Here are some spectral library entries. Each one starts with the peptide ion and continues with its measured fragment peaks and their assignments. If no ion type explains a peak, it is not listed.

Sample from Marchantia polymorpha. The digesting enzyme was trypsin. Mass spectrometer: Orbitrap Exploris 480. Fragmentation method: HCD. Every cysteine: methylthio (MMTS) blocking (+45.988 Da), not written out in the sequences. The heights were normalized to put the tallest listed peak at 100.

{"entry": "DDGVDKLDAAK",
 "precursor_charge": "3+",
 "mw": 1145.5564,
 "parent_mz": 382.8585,
 "mass": [129.102,130.086,147.113,200.139,201.123,203.066,218.149,231.061,272.123,288.082,289.187,300.156,314.687,323.200,357.213,380.713,404.213,428.250,430.248,458.757,472.240,517.297,645.392,760.420],
 "intensity": [100,26,39,4,4,32,14,18,3,6,21,6,5,4,4,19,19,4,3,19,6,26,6,28],
 "assignment": ["y1-H2O","y1-NH3","y1","y2-H2O","y2-NH3","a2","y2","b2","int DGV","b3","y3","int LDA","y6-NH3++","y6++","int DKL","y7++","y4","int KLDA","y8++","y9++","int DKLD","y5","y6","y7"]}
Chance of being right: 0.99